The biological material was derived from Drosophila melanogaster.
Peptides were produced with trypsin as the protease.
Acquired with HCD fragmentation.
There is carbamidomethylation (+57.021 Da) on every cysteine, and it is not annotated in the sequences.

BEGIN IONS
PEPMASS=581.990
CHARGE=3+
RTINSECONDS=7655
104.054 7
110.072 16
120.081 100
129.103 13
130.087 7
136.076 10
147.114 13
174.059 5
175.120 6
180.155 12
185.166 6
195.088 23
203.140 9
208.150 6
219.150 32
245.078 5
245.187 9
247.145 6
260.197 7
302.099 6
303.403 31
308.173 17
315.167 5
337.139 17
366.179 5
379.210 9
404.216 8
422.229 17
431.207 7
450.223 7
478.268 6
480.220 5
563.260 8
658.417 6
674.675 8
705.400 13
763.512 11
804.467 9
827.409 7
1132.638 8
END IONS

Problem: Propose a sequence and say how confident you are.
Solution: FVDIHNTLVNSLMIK - confident

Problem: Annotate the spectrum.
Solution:
104.05,imm. M
110.07,imm. H
120.08,imm. F
129.10,y1-H2O
130.09,y1-NH3
147.11,y1
219.15,a2
247.15,b2
260.20,y2
315.17,int NSL
366.18,int DIH
480.22,int DIHN
705.40,y6
804.47,y7
827.41,b7
1132.64,y10

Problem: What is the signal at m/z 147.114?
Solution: The peak at m/z 147.114 is assigned to y1, which represents the last residue (K), charge 1+.

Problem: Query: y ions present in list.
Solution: y1, y2, y6, y7 and y10.

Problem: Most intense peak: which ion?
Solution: The peak at m/z 120.081 is assigned to imm. F, which represents the immonium ion of phenylalanine.

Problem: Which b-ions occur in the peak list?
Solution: b2 and b7.